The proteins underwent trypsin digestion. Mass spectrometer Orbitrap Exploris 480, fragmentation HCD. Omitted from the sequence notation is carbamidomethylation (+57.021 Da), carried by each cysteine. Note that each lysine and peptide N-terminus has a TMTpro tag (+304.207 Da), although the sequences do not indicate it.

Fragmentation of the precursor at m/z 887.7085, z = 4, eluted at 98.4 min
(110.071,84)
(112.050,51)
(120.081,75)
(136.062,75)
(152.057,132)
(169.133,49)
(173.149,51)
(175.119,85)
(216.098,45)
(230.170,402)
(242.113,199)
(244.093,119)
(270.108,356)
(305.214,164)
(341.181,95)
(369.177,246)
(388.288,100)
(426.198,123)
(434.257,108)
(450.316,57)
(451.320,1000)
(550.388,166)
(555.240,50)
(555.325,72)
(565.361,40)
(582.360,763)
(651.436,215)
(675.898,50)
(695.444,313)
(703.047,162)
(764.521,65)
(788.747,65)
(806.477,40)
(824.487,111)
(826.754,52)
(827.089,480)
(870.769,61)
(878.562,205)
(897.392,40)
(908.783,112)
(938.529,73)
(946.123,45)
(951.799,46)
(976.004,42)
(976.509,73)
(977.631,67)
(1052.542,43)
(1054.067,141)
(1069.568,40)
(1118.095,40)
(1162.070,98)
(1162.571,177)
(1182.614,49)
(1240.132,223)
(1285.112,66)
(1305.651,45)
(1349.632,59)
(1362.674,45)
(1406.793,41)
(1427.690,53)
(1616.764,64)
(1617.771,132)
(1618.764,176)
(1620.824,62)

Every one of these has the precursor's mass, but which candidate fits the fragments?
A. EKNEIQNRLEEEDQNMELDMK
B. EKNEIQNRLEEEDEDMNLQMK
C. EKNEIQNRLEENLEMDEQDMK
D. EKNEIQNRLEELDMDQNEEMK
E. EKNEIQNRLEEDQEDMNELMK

E.

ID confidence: 0.99
Annotated peaks:
ion	m/z
internal NE-CO	216.098
internal NE	244.093
cleaved tag	305.214
b_1	434.257
y_1	451.320
b_4++	555.325
y_2	582.360
b_6++	675.898
y_3	695.444
b_12+++	703.047
b_14+++	788.747
y_4-H2O	806.477
y_4	824.487
b_15+++	827.089
b_16+++	870.769
b_17+++	908.783
y_5	938.529
b_18+++	951.799
y_6-NH3	1052.542
b_12++	1054.067
y_6	1069.568
b_13++	1118.095
b_14++	1182.614
b_15++	1240.132
b_16++	1305.651
b_17++	1362.674